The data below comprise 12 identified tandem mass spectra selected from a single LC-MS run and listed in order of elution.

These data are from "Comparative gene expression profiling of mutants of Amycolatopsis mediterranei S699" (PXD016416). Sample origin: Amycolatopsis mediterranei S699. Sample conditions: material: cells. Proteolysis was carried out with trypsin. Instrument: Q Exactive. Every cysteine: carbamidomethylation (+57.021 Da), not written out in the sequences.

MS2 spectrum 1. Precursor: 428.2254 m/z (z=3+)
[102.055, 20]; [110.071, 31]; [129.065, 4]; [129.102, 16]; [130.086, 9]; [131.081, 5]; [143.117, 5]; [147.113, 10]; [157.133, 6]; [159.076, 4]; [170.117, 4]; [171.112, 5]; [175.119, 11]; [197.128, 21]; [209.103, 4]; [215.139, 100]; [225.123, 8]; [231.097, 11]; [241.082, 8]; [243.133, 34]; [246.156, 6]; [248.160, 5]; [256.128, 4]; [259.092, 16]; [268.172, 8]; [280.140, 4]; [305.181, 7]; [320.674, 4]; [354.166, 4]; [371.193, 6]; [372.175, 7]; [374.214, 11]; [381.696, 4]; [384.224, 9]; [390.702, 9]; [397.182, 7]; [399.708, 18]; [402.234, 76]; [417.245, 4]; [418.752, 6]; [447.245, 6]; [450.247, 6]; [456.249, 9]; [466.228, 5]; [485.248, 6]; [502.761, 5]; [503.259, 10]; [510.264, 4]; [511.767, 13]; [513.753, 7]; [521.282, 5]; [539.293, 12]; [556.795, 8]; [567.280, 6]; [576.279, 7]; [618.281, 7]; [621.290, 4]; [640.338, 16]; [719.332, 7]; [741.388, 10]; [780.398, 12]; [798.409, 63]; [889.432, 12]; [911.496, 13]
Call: LEELGTTHPGTK
ID confidence: very strong, 99%
Other contenders: none
Annotated peaks:
mz,ion
102.06,Imm-E
110.07,Imm-H
129.10,y1-H2O
130.09,y1-NH3
131.08,int GT-CO
143.12,int LG-CO
147.11,y1
159.08,int GT
171.11,int LG
215.14,a2
225.12,b2-H2O
231.10,int EE-CO
241.08,int EE-H2O
243.13,b2
248.16,y2
256.13,int PGT
259.09,int EE
305.18,y3
320.67,y6²⁺
354.17,b3-H2O
372.18,b3
384.22,y4-H2O
390.70,y8-H2O²⁺
397.18,int GTTH
399.71,y8²⁺
402.23,y4
447.25,y9-H2O²⁺
456.25,y9²⁺
511.77,y10-H2O²⁺
521.28,y5-H2O
539.29,y5
640.34,y6
741.39,y7
780.40,y8-H2O
798.41,y8
911.50,y9

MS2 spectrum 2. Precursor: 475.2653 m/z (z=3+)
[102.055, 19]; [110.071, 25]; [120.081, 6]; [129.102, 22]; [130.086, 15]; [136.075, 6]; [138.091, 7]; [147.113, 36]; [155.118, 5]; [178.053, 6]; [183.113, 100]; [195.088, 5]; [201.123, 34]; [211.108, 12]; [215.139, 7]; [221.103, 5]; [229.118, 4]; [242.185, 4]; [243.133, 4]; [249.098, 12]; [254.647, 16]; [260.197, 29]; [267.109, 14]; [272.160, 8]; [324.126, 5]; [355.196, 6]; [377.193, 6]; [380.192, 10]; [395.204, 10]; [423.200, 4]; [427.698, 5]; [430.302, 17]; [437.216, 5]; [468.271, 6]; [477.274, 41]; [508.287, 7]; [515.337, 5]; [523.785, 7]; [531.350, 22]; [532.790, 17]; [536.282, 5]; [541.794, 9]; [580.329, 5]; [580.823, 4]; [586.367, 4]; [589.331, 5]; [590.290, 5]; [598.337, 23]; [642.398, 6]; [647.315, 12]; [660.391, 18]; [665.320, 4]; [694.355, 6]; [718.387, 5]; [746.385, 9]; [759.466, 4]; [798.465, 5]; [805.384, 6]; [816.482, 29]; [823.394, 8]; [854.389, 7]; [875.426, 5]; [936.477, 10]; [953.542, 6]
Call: EVLEHGVETGIIK
ID confidence: very strong, 99%
Other contenders: none
Annotated peaks:
mz,ion
102.06,a1
110.07,Imm-H
129.10,y1-H2O
130.09,y1-NH3
147.11,y1
195.09,int HG
201.12,a2
211.11,b2-H2O
215.14,int LE-CO
229.12,b2
242.19,y2-H2O
243.13,int LE
249.10,int EH-H2O
260.20,y2
267.11,int EH
272.16,int TGI
380.19,int LEH
423.20,int EHGV
430.30,y4
437.22,int LEHG
468.27,y9-H2O²⁺
477.27,y9²⁺
531.35,y5
532.79,y10-H2O²⁺
541.79,y10²⁺
589.33,y11-H2O²⁺
590.29,b5-H2O
598.34,y11²⁺
647.32,b6-H2O
660.39,y6
665.32,b6
746.39,b7-H2O
759.47,y7
798.47,y8-H2O
816.48,y8
875.43,b8-H2O
953.54,y9

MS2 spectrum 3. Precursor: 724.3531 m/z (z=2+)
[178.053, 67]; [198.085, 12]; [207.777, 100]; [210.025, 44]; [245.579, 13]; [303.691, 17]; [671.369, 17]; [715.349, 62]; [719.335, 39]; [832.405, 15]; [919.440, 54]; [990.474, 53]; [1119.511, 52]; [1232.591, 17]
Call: LVDEFDLDTAPGR
ID confidence: strong, 85%
Other contenders: none
Annotated peaks:
mz,ion
715.35,precursor-H2O²⁺
719.34,b6
832.41,b7
1119.51,b10

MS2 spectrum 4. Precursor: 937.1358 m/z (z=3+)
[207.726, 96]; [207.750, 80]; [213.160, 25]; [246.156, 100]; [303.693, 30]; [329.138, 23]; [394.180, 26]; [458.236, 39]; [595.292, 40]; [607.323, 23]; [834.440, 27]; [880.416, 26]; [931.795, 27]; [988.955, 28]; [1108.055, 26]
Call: LVEAGHQVTVVDDLSTGHADAVHPDAR
ID confidence: strong, 90%
Other contenders: none
Annotated peaks:
mz,ion
213.16,b2
246.16,y2
394.18,int AGHQ
458.24,y4
595.29,y5
607.32,b6
834.44,b8
880.42,y8
1108.06,b22²⁺

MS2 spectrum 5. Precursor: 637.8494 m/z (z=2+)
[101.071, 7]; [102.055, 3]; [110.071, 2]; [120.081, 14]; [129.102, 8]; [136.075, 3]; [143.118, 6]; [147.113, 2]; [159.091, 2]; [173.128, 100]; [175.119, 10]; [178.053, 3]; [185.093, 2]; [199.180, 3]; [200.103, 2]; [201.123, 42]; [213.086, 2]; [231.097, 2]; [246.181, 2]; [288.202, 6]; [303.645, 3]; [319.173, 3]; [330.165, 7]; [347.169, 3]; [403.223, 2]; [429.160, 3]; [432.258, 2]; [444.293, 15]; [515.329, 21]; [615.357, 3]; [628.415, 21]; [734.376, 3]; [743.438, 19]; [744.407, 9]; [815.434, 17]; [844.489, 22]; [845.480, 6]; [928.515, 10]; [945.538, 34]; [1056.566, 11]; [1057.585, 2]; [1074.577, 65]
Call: TVETTDLAGVLR
ID confidence: very strong, 99%
Other contenders: none
Annotated peaks:
mz,ion
102.06,Imm-E
173.13,a2
175.12,y1
201.12,b2
213.09,int ET-H2O
231.10,int ET
288.20,y2
330.17,b3
444.29,y4
515.33,y5
628.42,y6
743.44,y7
844.49,y8
928.52,y9-NH3
945.54,y9
1056.57,y10-H2O
1074.58,y10

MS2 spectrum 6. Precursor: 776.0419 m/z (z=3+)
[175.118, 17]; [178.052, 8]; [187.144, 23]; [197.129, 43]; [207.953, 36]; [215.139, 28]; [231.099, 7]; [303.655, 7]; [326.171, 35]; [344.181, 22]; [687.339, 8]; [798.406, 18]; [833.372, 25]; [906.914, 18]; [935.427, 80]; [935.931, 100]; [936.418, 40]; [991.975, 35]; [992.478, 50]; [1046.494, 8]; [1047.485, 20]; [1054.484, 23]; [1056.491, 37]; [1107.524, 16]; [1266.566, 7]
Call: LTELGFDAGRPDGYFGPQTER
ID confidence: strong, 90%
Other contenders: none
Annotated peaks:
mz,ion
175.12,y1
187.14,a2
197.13,b2-H2O
215.14,b2
231.10,int TE
326.17,b3-H2O
344.18,b3
687.34,y6
833.37,y15²⁺
906.91,y16²⁺
935.43,y17²⁺
935.93,y17²⁺ isotope
991.98,y18²⁺
992.48,y18²⁺ isotope
1047.49,y19-H2O²⁺
1054.48,y9
1056.49,y19²⁺
1266.57,y11

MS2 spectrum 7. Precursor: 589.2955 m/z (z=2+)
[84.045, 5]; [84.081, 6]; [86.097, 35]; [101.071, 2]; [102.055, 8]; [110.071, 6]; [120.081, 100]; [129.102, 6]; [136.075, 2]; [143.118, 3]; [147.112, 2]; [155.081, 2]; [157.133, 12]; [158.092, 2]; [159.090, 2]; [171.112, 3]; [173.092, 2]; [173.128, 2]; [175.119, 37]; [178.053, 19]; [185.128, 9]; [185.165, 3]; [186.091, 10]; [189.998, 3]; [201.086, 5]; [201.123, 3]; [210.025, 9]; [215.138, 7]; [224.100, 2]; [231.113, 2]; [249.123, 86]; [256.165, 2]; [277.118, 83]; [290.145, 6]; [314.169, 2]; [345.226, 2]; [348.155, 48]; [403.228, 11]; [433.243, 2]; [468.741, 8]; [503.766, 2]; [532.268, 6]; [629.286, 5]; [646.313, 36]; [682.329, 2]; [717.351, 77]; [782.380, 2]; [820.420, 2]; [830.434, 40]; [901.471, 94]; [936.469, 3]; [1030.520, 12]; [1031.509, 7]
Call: FEALANEIDR
ID confidence: very strong, 99%
Other contenders: none
Annotated peaks:
mz,ion
84.05,Imm-E-H2O
86.10,Imm-L/I
102.06,Imm-E
120.08,Imm-F
157.13,int AL-CO
158.09,y1-NH3
173.09,int EA-CO
175.12,y1
185.13,int AL
201.09,int EA
249.12,a2
256.17,int ALA
277.12,b2
290.15,y2
314.17,int EAL
348.16,b3
403.23,y3
629.29,b6-NH3
646.31,b6
717.35,y6
830.43,y7
901.47,y8
1030.52,y9

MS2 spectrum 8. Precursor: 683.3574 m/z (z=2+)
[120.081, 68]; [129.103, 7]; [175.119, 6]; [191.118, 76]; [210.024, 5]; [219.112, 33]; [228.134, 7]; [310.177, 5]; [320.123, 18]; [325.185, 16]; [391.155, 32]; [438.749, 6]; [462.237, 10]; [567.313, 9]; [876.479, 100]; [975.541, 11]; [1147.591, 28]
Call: AFGDVPLNLEYK
ID confidence: strong, 90%
Other contenders: none
Annotated peaks:
mz,ion
120.08,Imm-F
129.10,y1-H2O
191.12,a2
219.11,b2
228.13,int LN
310.18,y2
320.12,int FGD
325.19,int PLN
391.16,b4
438.75,y7²⁺
567.31,int PLNLE
876.48,y7
975.54,y8
1147.59,y10

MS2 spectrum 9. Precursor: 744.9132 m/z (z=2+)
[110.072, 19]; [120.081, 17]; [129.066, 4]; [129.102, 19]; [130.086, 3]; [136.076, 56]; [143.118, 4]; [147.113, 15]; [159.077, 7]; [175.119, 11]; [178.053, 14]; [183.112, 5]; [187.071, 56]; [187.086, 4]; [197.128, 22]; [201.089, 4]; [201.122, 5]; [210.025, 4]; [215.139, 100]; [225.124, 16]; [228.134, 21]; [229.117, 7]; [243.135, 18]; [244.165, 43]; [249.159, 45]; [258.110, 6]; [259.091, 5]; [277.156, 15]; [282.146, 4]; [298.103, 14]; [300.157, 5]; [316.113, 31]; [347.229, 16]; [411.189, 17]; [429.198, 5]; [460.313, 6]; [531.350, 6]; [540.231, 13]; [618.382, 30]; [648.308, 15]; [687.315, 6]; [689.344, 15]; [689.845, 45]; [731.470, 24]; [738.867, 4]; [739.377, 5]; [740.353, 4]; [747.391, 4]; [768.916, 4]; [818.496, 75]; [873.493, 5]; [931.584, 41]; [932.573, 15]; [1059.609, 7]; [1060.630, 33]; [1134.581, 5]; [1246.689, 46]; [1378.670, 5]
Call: EIGEELSLSALTVK
ID confidence: very strong, 99%
Other contenders: none
Annotated peaks:
mz,ion
129.10,y1-H2O
130.09,y1-NH3
147.11,y1
159.08,int SA
183.11,int LS-H2O
187.07,int GE
201.12,int LS
215.14,a2
225.12,b2-H2O
243.14,b2
259.09,int EE
282.15,b3-H2O
298.10,int GEE-H2O
300.16,b3
316.11,int GEE
347.23,y3
411.19,b4-H2O
429.20,b4
460.31,y4
531.35,y5
540.23,b5-H2O
618.38,y6
731.47,y7
740.35,b7-H2O
818.50,y8
931.58,y9
1060.63,y10
1246.69,y12

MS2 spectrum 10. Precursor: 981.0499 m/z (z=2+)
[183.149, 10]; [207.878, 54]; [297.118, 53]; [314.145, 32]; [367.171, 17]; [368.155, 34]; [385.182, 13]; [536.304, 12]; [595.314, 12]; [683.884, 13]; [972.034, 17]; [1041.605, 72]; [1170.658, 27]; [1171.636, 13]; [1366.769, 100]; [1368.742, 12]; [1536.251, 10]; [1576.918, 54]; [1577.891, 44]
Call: QGQAPLPVEPAALGGLSSLR
ID confidence: strong, 90%
Other contenders: none
Annotated peaks:
mz,ion
297.12,b3-NH3
314.15,b3
367.17,b4-H2O
368.16,b4-NH3
385.18,b4
536.30,int PLPVE
595.31,b6
683.88,y14²⁺
972.03,precursor-H2O²⁺
1041.61,y11
1170.66,y12
1366.77,y14
1368.74,b15-H2O
1576.92,y16

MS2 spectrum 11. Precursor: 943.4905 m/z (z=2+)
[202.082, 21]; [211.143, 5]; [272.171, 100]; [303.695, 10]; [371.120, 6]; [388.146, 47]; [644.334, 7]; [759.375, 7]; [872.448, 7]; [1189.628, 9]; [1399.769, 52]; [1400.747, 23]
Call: NSGEVPLFVALDGVTDPR
ID confidence: strong, 90%
Other contenders: none
Annotated peaks:
mz,ion
202.08,b2
211.14,int PL
272.17,y2
371.12,b4-NH3
388.15,b4
644.33,y6
759.38,y7
872.45,y8
1189.63,y11
1399.77,y13

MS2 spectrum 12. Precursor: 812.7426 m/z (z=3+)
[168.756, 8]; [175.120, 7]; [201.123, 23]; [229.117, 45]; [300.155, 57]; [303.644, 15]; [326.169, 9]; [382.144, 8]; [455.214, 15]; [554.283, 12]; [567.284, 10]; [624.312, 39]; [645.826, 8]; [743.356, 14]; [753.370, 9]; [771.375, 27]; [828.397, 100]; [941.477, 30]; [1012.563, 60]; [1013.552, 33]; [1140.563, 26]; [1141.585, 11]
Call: DLALDSGAPVEEVQALGFGGSTFR
ID confidence: strong, 90%
Other contenders: none
Annotated peaks:
mz,ion
175.12,y1
201.12,a2
229.12,b2
300.16,b3
326.17,int PVE
455.21,int PVEE
554.28,int PVEEV
567.28,y5
624.31,y6
743.36,b8
753.37,y7-H2O
771.38,y7
828.40,y8
941.48,y9
1140.56,y11